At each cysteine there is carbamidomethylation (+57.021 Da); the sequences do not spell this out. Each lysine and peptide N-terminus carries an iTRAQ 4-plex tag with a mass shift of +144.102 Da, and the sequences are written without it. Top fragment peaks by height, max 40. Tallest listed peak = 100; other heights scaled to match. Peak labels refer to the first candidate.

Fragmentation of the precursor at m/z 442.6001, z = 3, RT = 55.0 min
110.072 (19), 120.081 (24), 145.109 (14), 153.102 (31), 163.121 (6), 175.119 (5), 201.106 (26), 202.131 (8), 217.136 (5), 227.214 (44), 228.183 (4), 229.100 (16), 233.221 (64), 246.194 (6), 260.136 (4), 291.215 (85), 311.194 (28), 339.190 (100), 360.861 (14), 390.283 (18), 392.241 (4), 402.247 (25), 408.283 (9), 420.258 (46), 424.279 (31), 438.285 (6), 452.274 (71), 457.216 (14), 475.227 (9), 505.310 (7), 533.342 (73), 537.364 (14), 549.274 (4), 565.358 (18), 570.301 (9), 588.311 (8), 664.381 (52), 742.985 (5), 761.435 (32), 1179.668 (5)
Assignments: 291.215: y1 +K; 420.258: y2 +E; 533.342: y3 +L; 664.381: y4 +M; 761.435: y5 +P; 202.131: b1 +G; 339.190: b2 +H; 452.274: b3 +L; 565.358: b4 +I; 402.247: y2-H2O; 311.194: a2; 424.279: a3; 537.364: a4; 201.106: int(PM-CO); 229.100: int(PM); 110.072: H immonium; 145.109: cleaved tag
Potential peptides:
#1 GHLIPMLEK (confident)
Molecular formula: C55[13C]6H104N14[15N]2O14S | Calculated mass: 1324.7781 Da | Precursor error: +0.3 ppm | Precursor neutral mass: 1324.778 Da

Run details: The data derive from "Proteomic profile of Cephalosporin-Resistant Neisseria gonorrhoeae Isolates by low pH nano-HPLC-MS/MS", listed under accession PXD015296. The sample under study is from Neisseria gonorrhoeae. The study compares the whole-cell proteomes of three extended-spectrum cephalosporin-resistant Neisseria gonorrhoeae clinical isolates with the susceptible reference strain ATCC 49226 to explore resistance mechanisms. All four strains were labelled with iTRAQ 4plex, mixed, and fractionated by high-pH reversed-phase chromatography before low-pH nano-LC-MS/MS. Sample conditions: material: cells; medium: GC agar; time: 20 h growth; extract: whole-cell lysate, tryptic peptides; itraq channels: reference strain ATCC 49226 (114) and three cephalosporin-resistant clinical isolates (115, 116, 117). Protease used: trypsin. Tandem mass spectra were obtained on Q Exactive.